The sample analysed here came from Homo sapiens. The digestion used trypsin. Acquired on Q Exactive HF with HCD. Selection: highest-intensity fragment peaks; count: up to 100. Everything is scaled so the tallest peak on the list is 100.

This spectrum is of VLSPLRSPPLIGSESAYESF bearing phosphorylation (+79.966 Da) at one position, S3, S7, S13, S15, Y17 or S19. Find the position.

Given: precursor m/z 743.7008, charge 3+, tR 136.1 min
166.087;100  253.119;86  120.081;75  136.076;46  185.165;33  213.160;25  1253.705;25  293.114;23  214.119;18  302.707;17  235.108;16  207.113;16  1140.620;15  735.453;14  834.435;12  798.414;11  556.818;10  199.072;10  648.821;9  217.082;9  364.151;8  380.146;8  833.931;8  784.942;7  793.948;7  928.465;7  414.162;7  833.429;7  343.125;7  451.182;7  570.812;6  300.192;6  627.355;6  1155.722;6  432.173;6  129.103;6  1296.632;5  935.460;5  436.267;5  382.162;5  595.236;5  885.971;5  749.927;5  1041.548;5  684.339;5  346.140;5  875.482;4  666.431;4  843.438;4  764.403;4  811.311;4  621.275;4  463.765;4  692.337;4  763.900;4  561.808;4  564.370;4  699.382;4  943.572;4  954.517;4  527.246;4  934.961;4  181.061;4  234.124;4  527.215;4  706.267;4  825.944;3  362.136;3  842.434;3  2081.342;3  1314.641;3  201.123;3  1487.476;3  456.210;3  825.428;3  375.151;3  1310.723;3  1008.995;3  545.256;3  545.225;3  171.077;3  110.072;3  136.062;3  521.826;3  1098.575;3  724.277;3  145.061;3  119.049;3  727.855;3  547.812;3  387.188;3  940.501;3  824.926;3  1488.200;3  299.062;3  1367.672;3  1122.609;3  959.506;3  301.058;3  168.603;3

S7 fits b3 at 300.192 and b6 at 666.431; the alternative, S3, fails to. Fits S7, not S13: b7 at 833.429, b10 at 1140.620 and b11 at 1253.705. The observation of b7 at 833.429, b10 at 1140.620 and b11 at 1253.705 is consistent with S7 and inconsistent with S15. The answer is S7, corresponding to VLSPLRS[Phospho]PPLIGSESAYESF.

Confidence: 99%
Peak identities: 166.087 y1 +F, 253.119 y2 +S, 382.162 y3 +E, 545.225 y4 +Y, 213.160 b2 +VL, 300.192 b3 +S, 666.431 b6 +PLR, 833.429 b7 +S[Phospho], 1140.620 b10 +PPL, 570.812 b10²⁺, 1253.705 b11 +I, 627.355 b11²⁺, 1310.723 b12 +G, 699.382 b13²⁺ +S, 763.900 b14²⁺ +E, 235.108 y2-H2O, 364.151 y3-H2O, 527.215 y4-H2O, 735.453 b7-H3PO4, 1122.609 b10-H2O, 521.826 b10-H3PO4²⁺, 561.808 b10-H2O²⁺, 1155.722 b11-H3PO4, 798.414 b15-H2O²⁺, 793.948 b16-H3PO4²⁺, 833.931 b16-H2O²⁺, 875.482 b17-H3PO4²⁺, 185.165 a2, 145.061 int GS, 199.072 int SE-H2O, 201.123 int LS, 217.082 int SE, 293.114 int YE, 362.136 int YES-H2O, 375.151 int SESA, 380.146 int YES, 387.188 int IGSE, 451.182 int ESAY, 120.081 imm F, 136.076 imm Y, 764.403 b14²⁺ isotope, 834.435 b16-H2O²⁺ isotope